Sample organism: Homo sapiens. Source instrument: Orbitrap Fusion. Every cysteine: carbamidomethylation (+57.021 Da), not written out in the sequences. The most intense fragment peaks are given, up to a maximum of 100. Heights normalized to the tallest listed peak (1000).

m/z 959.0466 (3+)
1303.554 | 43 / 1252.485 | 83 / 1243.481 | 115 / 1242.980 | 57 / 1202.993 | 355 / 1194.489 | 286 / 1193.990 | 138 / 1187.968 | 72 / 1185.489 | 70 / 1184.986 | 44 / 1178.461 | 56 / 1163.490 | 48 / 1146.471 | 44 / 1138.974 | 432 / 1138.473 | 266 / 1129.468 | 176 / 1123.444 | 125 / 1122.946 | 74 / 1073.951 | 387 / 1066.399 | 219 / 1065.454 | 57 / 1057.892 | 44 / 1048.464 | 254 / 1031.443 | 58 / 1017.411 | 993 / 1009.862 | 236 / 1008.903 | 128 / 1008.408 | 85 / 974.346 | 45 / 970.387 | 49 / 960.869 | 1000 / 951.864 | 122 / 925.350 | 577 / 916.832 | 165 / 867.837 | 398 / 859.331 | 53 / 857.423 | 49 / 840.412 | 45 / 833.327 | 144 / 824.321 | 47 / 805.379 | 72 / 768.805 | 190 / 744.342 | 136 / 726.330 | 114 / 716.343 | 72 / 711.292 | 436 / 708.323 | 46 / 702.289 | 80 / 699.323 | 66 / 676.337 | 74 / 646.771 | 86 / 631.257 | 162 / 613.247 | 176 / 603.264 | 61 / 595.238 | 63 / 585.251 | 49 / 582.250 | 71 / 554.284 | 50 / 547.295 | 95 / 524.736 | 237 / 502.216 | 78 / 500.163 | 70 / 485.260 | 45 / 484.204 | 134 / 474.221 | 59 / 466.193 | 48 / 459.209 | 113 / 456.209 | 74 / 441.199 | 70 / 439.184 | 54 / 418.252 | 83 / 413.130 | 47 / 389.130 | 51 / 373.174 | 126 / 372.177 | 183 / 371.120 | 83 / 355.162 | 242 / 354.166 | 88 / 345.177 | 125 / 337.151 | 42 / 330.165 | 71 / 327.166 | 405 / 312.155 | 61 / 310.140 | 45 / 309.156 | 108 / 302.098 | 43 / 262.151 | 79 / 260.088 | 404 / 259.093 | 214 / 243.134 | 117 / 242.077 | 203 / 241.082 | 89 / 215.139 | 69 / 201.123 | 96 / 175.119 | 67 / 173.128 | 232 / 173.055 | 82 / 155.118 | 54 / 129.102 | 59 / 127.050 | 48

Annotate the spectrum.
y1 175.119 | y2 262.151 | y3 418.252 | y4 547.295 | y5 676.337 | y6 805.379 | y8 1048.464 | y8(2+) 524.736 | y9 1163.490 | y9(2+) 582.250 | y10(2+) 646.771 | y11(2+) 711.292 | y12(2+) 768.805 | y13(2+) 833.327 | y14(2+) 916.832 | y15(2+) 974.346 | y16(2+) 1009.862 | y17(2+) 1066.399 | y18(2+) 1122.946 | b2 173.055 | b3 260.088 | b4 373.174 | b5 502.216 | b6 631.257 | b7 744.342 | b8 857.423 | y8-NH3 1031.443 | y9-NH3 1146.471 | y11-H2O(2+) 702.289 | y13-H2O(2+) 824.321 | y14-H3PO4(2+) 867.837 | y15-H3PO4(2+) 925.350 | y16-H3PO4(2+) 960.869 | y17-H3PO4(2+) 1017.411 | y17-NH3(2+) 1057.892 | y18-H3PO4(2+) 1073.951 | y19-H3PO4(2+) 1138.473 | y19-H2O(2+) 1178.461 | y20-H3PO4(2+) 1202.993 | y20-H2O(2+) 1242.980 | y20-NH3(2+) 1243.481 | b3-H2O 242.077 | b4-H2O 355.162 | b5-H2O 484.204 | b6-H2O 613.247 | b7-H2O 726.330 | a4 345.177 | a5 474.221 | a6 603.264 | a7 716.343 | internal SI-CO 173.128 | internal SI 201.123 | internal IE-CO 215.139 | internal EE-H2O 241.082 | internal IE 243.134 | internal EE 259.093 | internal SIE-H2O 312.155 | internal SIE 330.165 | internal IEE-H2O 354.166 | internal IEE 372.177 | internal SIEE 459.209 | internal IEEI 485.260 | y18(2+)+i 1123.444 | y19-H3PO4(2+)+i 1138.974

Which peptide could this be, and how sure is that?
GDSIEEILADS[Phospho]EDEEDNEEEERSR, probability 0.99